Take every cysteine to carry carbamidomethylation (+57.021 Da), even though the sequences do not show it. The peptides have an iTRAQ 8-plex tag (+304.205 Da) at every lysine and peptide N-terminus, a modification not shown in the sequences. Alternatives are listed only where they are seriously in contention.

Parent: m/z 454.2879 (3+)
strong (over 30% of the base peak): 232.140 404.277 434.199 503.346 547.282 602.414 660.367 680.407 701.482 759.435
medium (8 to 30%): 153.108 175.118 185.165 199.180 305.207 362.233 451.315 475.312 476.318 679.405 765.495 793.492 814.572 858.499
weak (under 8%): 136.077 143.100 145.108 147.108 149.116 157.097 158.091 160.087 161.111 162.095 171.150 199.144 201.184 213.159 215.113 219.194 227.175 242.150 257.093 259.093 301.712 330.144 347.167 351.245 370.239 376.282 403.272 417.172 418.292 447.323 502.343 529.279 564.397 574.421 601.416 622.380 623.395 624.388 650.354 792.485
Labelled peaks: 175.118 [y1+ +R]; 232.140 [y2+ +G]; 347.167 [y3+ +D]; 434.199 [y4+ +S]; 547.282 [y5+ +I]; 660.367 [y6+ +L]; 759.435 [y7+ +V]; 858.499 [y8+ +V]; 404.277 [b1+ +V]; 503.346 [b2+ +V]; 602.414 [b3+ +V]; 701.482 [b4+ +V]; 814.572 [b5+ +L]; 158.091 [y1-NH3+]; 215.113 [y2-NH3+]; 330.144 [y3-NH3+]; 417.172 [y4-NH3+]; 529.279 [y5-H2O+]; 376.282 [a1+]; 574.421 [a3+]; 171.150 [int VV-CO]; 185.165 [int VL-CO]; 199.144 [int VV]; 199.180 [int LI-CO]; 213.159 [int VL]; 227.175 [int LI]
Candidate: VVVVLISDGR
Confidence in the match: very high
PTMs: only the fixed ones
Theoretical neutral mass: 1359.8393 Da
Error: +1.9 ppm
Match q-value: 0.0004
Source protein: Mg-protoporphyrin IX chelatase (PHATRDRAFT_50740, B7FTA2)

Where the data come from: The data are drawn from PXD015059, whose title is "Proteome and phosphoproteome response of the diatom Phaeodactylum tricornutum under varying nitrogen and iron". Species: Phaeodactylum tricornutum. Sample conditions: material: cells. Enzymatic digestion was performed using trypsin. Instrument = LTQ Orbitrap Velos.